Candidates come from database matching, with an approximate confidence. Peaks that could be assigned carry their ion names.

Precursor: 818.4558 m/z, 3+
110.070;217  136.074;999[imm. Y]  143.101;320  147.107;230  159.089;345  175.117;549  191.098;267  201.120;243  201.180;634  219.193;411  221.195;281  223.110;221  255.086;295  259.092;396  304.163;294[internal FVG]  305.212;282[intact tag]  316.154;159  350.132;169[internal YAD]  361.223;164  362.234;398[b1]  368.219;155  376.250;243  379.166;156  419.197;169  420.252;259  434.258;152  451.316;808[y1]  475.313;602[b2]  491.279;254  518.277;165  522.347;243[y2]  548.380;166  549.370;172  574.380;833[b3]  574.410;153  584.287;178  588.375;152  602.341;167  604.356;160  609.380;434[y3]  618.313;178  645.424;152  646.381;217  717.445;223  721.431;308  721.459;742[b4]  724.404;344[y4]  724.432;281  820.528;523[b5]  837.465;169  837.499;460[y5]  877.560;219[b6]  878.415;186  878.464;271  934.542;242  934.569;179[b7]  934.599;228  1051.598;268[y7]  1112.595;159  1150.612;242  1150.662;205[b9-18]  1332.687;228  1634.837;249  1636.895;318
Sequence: (itraq8)-GIVFVGGFSYADVLDSAK(itraq8) [0.99]
PTMs: an iTRAQ 8-plex tag on the N-terminus and an iTRAQ 8-plex tag on K18; Calculated mass: 2452.3463 Da; Error: -0.3 ppm; Backbone bonds with an ion: 13 of 17; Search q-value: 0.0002; Precursor neutral mass: 2452.346 Da

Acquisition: Source species: Arachis hypogaea. Conditions of this sample: run type: fraction series; material: shell; extract: high-pH reversed-phase peptide fraction; itraq channels: mixed treatment conditions. Digestion: trypsin. For these measurements the instrument was TripleTOF 5600.